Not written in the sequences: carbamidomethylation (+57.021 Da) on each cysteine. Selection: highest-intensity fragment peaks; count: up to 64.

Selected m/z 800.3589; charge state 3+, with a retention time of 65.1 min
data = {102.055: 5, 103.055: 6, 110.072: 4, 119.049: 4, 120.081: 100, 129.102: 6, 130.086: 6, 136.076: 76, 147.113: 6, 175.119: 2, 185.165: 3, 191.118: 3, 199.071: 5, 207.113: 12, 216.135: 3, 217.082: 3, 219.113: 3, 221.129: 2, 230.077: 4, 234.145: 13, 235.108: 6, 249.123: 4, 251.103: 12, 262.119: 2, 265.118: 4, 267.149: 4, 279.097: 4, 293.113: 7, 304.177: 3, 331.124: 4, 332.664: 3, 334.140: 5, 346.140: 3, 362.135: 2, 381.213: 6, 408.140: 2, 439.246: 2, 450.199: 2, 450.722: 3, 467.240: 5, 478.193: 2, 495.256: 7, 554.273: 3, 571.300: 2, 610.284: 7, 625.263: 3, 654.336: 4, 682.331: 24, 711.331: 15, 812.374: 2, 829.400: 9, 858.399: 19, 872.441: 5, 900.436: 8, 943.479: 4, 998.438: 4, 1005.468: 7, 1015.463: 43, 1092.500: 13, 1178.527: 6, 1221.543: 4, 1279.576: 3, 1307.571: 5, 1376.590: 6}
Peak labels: y1 +K at 147.113, y2 +S at 234.145, y3 +F at 381.213, y4 +N at 495.256, y5 +D at 610.284, y6 +T at 711.331, y7 +F at 858.399, y8 +F at 1005.468, y9 +S at 1092.500, y10 +E at 1221.543, b2 +RF at 304.177, b3 +Y at 467.240, b4 +S at 554.273, b5 +Q at 682.331, b6 +F at 829.400, b7 +A at 900.436, b7++ at 450.722, b8 +D at 1015.463, b9 +Y at 1178.527, b10 +E at 1307.571, y1-H2O at 129.102, y1-NH3 at 130.086, y2-H2O at 216.135, b5-H2O++ at 332.664, b6-NH3 at 812.374, b8-NH3 at 998.438, b11-H2O at 1376.590, a3 at 439.246, a5 at 654.336, a7 at 872.441, a10 at 1279.576, int(FA-CO) at 191.118, int(ES-H2O) at 199.071, int(SF-CO) at 207.113, int(ES) at 217.082, int(FA) at 219.113, int(FT-CO) at 221.129, int(DN) at 230.077, int(SF) at 235.108, int(FT) at 249.123, int(YS) at 251.103, int(NF) at 262.119, int(YE-CO) at 265.118, int(DY) at 279.097, int(YE) at 293.113, int(TDN) at 331.124, int(FAD) at 334.140, int(DYE) at 408.140, int(FTDN) at 478.193, immonium E at 102.055, immonium F at 120.081, immonium Y at 136.076
Peptide matches:
1. RFYSQFADYESFFTDNFSK - 99%
PTMs: none
Elemental formula: C113H147N25O34
Calculated mass: 2398.0542 Da
Explained intensity: 93%
Neutral mass: 2398.055 Da

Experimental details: Proteins were subjected to digestion with trypsin. Instrument used: Q Exactive.